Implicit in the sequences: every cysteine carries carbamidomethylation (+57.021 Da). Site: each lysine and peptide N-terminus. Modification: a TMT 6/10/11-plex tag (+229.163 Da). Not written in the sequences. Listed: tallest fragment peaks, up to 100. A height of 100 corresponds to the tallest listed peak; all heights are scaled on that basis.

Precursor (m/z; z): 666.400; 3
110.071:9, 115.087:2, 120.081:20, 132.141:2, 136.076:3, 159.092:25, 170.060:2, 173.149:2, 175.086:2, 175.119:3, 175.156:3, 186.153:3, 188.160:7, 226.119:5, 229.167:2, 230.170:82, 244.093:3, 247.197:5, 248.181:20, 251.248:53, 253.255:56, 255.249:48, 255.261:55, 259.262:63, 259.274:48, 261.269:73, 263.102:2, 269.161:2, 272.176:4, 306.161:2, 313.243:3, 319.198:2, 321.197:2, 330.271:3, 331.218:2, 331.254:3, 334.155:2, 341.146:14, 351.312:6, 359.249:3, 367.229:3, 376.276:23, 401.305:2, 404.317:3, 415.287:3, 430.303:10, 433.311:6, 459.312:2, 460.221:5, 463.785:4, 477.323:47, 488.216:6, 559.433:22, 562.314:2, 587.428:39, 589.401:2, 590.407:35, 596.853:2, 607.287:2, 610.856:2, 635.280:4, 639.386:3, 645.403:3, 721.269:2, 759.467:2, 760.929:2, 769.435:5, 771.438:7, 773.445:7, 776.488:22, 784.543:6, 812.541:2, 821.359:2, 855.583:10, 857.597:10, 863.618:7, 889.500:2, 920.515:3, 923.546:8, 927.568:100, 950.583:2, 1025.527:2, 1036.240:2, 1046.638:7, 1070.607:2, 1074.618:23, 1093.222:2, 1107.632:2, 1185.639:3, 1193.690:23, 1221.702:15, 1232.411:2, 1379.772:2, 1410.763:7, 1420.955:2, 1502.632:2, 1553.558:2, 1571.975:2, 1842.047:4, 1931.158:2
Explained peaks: 376.28 -> y1 +K; 477.32 -> y2 +T; 590.41 -> y3 +L; 776.49 -> y4 +W; 923.55 -> y5 +F; 1185.64 -> y7 +DF; 1410.76 -> y9 +PQ; 587.43 -> b1 +K; 812.54 -> b3 +PQ; 927.57 -> b4 +D; 1221.70 -> b6 +FF; 760.93 -> b8++ +WL; 359.25 -> y1-NH3; 459.31 -> y2-H2O; 759.47 -> y4-NH3; 559.43 -> a1; 784.54 -> a3; 341.15 -> PQD internal; 488.22 -> PQDF internal; 635.28 -> PQDFF internal; 821.36 -> PQDFFW internal; 120.08 -> immonium F; 159.09 -> immonium W; 230.17 -> cleaved tag
Sequence: KPQDFFWLTK
Match probability: 99%
Other candidates: -
Modified residues: only the fixed ones
Elemental formula: C89[13C]12H152N17[15N]3O21
Intensity explained: 42%
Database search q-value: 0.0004
Precursor neutral mass: 1996.178 Da
Order not shown by the fragments: P2-Q3

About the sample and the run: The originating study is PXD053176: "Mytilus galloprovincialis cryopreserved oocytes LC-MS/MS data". Sample organism: Mytilus galloprovincialis. The sample: material: oocytes; multiplexed conditions: seawater control, DMSO 1.5 M, ethylene glycol 1.5 M, each cryoprotectant with flash freezing or monitored slow freezing; fraction: 8. Proteins were digested with trypsin. Spectra were acquired on LTQ Orbitrap Elite.